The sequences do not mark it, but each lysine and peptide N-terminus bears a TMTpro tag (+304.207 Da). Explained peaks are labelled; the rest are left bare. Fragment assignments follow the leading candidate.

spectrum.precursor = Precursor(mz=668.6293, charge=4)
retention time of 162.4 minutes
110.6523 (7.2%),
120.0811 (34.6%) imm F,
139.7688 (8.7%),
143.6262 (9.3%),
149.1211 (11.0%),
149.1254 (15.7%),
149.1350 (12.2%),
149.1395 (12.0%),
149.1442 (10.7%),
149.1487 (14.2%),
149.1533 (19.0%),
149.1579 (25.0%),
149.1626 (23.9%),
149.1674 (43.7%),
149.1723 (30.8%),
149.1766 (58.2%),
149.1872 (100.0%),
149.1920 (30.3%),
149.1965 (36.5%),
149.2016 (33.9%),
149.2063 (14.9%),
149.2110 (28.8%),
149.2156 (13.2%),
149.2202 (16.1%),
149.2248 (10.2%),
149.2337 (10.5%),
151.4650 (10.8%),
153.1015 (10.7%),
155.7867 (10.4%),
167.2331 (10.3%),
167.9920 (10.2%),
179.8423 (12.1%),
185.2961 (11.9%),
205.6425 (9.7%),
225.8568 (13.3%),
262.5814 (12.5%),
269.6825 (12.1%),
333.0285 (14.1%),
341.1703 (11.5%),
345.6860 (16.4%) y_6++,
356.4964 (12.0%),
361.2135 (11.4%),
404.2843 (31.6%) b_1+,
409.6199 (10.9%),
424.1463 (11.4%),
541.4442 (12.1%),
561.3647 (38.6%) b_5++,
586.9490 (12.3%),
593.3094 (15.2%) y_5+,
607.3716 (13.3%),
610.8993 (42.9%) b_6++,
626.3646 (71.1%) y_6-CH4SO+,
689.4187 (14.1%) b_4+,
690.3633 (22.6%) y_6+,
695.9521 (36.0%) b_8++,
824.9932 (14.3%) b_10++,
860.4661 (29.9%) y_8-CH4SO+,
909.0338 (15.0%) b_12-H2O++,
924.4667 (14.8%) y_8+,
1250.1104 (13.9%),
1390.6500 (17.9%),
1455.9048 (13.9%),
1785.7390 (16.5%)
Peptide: VIGDKVLGEEVSFPLTM(+15.99)GR, 99%
PTMs: oxidation on M17
Error: -1.1 ppm
Share of listed intensity explained: 31%
Backbone bonds with an ion: 9 of 18
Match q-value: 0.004
Residues the ladder does not order: I2-D4, L7-G8, S12-F13, L15-R19

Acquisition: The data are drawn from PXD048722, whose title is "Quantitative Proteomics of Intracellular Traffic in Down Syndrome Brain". Organism(s): Mus musculus. Conditions of this sample: strain: Ts65Dn x B6C3F1 offspring; material: cerebral cortex synaptic fraction; extract: Triton-insoluble synaptic fraction. Cleavage enzyme: trypsin. Acquired on Orbitrap Fusion.